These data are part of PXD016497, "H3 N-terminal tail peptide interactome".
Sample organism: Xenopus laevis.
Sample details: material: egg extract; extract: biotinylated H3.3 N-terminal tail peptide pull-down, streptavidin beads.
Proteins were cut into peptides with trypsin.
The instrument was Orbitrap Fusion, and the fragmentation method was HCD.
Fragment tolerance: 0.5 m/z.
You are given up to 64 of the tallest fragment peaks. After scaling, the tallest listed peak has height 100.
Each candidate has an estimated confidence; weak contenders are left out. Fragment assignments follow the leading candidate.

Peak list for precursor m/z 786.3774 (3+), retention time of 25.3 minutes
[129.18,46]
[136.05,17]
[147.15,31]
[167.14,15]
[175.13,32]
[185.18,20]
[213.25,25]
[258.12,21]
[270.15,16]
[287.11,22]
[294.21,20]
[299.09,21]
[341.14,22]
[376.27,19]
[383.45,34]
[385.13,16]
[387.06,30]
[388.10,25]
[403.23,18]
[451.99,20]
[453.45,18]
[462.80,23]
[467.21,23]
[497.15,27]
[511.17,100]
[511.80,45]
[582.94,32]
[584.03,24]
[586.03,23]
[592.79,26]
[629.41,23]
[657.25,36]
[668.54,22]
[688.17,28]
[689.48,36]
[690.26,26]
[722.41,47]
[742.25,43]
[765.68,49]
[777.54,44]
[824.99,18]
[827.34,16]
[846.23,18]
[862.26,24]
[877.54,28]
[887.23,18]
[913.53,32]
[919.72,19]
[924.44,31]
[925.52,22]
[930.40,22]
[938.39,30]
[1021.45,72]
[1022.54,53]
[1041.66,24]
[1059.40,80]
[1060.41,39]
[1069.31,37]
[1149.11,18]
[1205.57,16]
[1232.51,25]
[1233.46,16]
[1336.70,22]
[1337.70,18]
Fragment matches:
175.13: y1
299.09: b3
462.80: y7 2+
511.17: b10 2+ or y8 2+
765.68: b15 2+
827.34: y6
924.44: y7
925.52: y7 M+1
1021.45: y8 or b10
1205.57: b12
1336.70: y11 or b13
Peptide: KVASTNDSFAPSMPPMHQQQR
Probability: 0.90
Modified residues: none | Formula: C99H157N31O32S2 | Monoisotopic mass: 2356.1052 Da | Explained intensity: 22% | Backbone bonds with an ion: 5 of 20 | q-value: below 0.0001 | Observed mass: 2356.110 Da | Order not fixed by the main ion series: K1-A3, S4-S12, M13-P14, M16-Q20